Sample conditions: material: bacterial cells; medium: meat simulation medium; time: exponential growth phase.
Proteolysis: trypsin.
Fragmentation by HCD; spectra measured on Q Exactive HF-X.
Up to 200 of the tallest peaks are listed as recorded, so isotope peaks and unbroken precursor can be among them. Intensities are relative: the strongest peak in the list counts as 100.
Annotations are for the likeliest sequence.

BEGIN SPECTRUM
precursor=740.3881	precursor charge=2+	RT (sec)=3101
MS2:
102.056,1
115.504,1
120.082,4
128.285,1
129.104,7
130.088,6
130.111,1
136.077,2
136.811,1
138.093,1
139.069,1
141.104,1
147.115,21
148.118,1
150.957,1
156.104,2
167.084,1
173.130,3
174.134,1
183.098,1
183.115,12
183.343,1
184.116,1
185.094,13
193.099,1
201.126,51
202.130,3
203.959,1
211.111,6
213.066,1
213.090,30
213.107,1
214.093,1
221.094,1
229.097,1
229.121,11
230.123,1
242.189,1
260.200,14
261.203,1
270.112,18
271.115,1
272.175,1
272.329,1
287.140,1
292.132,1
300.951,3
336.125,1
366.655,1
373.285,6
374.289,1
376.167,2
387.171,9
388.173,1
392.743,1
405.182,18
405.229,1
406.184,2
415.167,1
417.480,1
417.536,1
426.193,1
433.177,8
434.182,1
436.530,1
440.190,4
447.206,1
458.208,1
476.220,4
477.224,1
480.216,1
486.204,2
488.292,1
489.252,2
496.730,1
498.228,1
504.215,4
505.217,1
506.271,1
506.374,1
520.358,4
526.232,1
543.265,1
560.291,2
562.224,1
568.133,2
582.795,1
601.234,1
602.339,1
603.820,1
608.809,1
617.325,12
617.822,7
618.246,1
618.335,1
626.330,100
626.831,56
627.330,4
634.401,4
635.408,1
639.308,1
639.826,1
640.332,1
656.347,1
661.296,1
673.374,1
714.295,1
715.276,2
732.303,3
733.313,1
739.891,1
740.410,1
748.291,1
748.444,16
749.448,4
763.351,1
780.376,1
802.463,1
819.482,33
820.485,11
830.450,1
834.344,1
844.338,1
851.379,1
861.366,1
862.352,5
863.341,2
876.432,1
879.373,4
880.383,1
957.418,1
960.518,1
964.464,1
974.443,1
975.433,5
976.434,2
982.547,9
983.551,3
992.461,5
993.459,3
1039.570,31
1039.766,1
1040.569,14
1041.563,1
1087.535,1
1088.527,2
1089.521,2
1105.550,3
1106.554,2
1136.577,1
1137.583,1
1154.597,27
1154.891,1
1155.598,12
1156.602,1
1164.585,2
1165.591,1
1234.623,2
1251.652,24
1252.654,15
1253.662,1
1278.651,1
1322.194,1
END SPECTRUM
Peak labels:
- 147.115: y1 +K
- 260.200: y2 +I
- 373.285: y3 +L
- 520.358: y4 +F
- 634.401: y5 +N
- 748.444: y6 +N
- 819.482: y7 +A
- 982.547: y8 +Y
- 1039.570: y9 +G
- 1154.597: y10 +D
- 1251.652: y11 +P
- 626.330: y11++
- 229.121: b2 +EV
- 498.228: b5 +PDG
- 661.296: b6 +Y
- 129.104: y1-H2O
- 130.088: y1-NH3
- 242.189: y2-H2O
- 802.463: y7-NH3
- 1136.577: y10-H2O
- 1234.623: y11-NH3
- 617.325: y11-H2O++
- 211.111: b2-H2O
- 480.216: b5-H2O
- 102.056: a1
- 201.126: a2
- 185.094: internal PD-CO
- 193.099: internal GY-CO
- 213.090: internal PD
- 221.094: internal GY
- 229.097: internal NN
- 270.112: internal PDG
- 292.132: internal GYA
- 336.125: internal DGY
- 376.167: internal NNF
- 433.177: internal PDGY
- 447.206: internal ANNF
- 488.292: internal NFLI
- 489.252: internal NNFL
- 504.215: internal PDGYA
- 120.082: imm. F
- 136.077: imm. Y
- 148.118: y1 iso1
- 202.130: a2 iso1
- 214.093: internal PD iso1
- 230.123: b2 iso1
- 261.203: y2 iso1
- 271.115: internal PDG iso1
- 374.289: y3 iso1
- 434.182: internal PDGY iso1
- 505.217: internal PDGYA iso1
- 617.822: y11-H2O++ iso1
- 626.831: y11++ iso1
- 627.330: y11++ iso2
- 635.408: y5 iso1
- 749.448: y6 iso1
- 820.485: y7 iso1
- 983.551: y8 iso1
- 1040.569: y9 iso1
- 1137.583: y10-H2O iso1
- 1155.598: y10 iso1
- 1156.602: y10 iso2
- 1252.654: y11 iso1
- 1253.662: y11 iso2
Interpretation: EVPDGYANNFLIK
Chance of being right: 0.99
Elemental formula: C68H102N16O21
Calculated monoisotopic mass: 1478.7405 Da
Matched intensity: 78%
Order not fixed by the main ion series: E1-V2